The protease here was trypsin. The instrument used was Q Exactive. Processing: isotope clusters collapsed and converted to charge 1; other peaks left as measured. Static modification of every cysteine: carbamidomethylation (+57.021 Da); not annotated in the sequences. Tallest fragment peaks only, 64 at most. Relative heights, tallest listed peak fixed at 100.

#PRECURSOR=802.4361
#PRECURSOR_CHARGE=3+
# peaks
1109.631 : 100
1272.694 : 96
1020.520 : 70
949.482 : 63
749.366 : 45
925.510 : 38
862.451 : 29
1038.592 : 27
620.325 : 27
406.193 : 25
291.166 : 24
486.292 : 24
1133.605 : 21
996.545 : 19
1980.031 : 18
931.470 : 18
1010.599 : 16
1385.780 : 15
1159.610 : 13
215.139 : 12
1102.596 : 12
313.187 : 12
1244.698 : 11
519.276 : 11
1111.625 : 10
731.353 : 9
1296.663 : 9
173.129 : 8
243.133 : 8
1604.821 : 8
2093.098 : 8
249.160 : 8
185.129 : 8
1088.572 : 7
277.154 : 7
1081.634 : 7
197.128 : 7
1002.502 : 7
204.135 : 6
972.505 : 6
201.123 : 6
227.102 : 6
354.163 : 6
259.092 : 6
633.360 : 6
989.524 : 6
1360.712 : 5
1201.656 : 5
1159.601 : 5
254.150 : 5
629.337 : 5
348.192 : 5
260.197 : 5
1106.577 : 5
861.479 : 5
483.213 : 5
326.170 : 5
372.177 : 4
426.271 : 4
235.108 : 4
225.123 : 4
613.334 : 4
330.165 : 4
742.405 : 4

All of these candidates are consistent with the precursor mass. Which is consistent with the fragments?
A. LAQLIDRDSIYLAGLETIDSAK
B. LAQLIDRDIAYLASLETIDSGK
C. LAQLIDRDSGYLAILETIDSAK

B fits best. Matched b and y ions by option: 6 for A, 21 for B and 6 for C.

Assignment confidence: 0.99
Peak assignments: y2 (204.135); y3 (291.166); y4 (406.193); y5 (519.276); y6 (620.325); y7 (749.366); y8 (862.451); y9 (949.482); y10 (1020.520); y11 (1133.605); y12 (1296.663); y18 (1980.031); y19 (2093.098); b2 (185.129); b3 (313.187); b4 (426.271); b8 (925.510); b9 (1038.592); b10 (1109.631); b11 (1272.694); b12 (1385.780); y7-H2O (731.353); y9-H2O (931.470); y10-H2O (1002.502); a9 (1010.599); a10 (1081.634); a11 (1244.698); internal SL-CO (173.129); internal TI-H2O (197.128); internal SL (201.123); internal TI (215.139); internal LE-H2O (225.123); internal AY (235.108); internal LE (243.133); internal YL-CO (249.160); internal YL (277.154); internal SLE (330.165); internal IAY (348.192)